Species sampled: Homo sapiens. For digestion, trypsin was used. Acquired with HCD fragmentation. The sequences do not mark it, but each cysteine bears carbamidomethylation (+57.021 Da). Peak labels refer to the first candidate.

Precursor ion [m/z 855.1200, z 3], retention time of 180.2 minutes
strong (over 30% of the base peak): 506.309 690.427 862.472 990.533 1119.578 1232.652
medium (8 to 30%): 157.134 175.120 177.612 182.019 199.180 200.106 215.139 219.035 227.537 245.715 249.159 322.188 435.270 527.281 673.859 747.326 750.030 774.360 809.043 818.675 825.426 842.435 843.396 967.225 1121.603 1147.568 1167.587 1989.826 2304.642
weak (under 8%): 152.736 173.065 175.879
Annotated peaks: 175.120 y1 | 322.188 y2 | 435.270 y3 | 506.309 y4 | 690.427 y6 | 862.472 y8 | 990.533 y9 | 1119.578 y10 | 1232.652 y11 | 1147.568 b11
Suggested sequence: VN(+0.98)TFSALANIDLALEQGDALALFR
Estimated probability: 50%
Could also be: VNTFSALAN(+0.98)IDLALEQGDALALFR - 35%
Protein's organism: Homo sapiens; Observed mass: 2562.338 Da